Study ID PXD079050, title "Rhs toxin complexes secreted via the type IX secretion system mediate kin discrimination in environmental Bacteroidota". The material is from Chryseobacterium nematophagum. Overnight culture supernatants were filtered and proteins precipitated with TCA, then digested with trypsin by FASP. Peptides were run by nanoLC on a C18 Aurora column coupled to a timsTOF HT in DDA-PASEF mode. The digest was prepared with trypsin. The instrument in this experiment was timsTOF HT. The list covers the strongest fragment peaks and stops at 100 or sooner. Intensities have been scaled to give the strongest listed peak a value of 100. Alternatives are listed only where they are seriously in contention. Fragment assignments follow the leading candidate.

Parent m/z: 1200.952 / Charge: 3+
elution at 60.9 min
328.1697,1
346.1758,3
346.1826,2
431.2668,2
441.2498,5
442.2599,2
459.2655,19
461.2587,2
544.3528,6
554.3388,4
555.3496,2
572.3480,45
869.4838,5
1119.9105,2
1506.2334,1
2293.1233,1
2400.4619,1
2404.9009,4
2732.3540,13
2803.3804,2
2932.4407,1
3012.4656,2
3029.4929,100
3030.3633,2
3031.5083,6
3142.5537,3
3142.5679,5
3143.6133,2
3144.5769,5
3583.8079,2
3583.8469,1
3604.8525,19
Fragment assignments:
y21+: 2293.12
y25+: 2732.35
y26+: 2803.38
y27+: 2932.44
y28+: 3029.49
y29+: 3142.57
b3+: 346.18
b4+: 459.27
b5+: 572.35
b8+: 869.48
y28-NH3+: 3012.47
y28-H2O++: 1506.23
b3-H2O+: 328.17
b4-H2O+: 441.25
b5-H2O+: 554.34
a4+: 431.27
a5+: 544.35
Candidate: MITIIPEAPENVAAFNATGDVTKEDFENLVVPR
Est. probability: 0.60
Lower-ranked matches: n/a
Observed mass: 3599.834 Da